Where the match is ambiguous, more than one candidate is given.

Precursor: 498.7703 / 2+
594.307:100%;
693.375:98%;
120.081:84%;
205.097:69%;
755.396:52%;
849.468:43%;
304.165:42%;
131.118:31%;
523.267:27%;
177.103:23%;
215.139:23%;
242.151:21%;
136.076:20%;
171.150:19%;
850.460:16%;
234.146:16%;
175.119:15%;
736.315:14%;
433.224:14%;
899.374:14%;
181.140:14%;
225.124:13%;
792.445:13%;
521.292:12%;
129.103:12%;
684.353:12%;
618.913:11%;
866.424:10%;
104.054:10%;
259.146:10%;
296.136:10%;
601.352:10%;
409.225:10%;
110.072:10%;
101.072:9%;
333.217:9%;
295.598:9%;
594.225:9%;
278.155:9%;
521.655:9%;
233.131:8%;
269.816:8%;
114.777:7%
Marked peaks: y1 (181.140), y3 (409.225), y4 (523.267), y5 (594.307), y6 (693.375), y7 (792.445), y8 (849.468), b2 (205.097), b3 (304.165), y2-17 (278.155), b7-18 (684.353), a2 (177.103), immonium F (120.081)
Proposed peptide: FGVVANNNR[Label:13C(6)], firm, 99%
Elemental formula: C36[13C]6H67N15O13; Error: +1.6 ppm; Share of listed intensity explained: 56%; Bond coverage: 7 of 8; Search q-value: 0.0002; Precursor neutral mass: 995.526 Da; Order taken from the database: none

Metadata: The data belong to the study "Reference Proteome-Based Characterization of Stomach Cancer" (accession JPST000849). Organism: Homo sapiens. Gastric cancer cell lysates mixed with a heavy SILAC-labelled reference proteome, digested, peptides fractionated, and fractions analysed by LC-MS/MS on a Q Exactive. For digestion, trypsin was used. These are HCD spectra acquired on Q Exactive.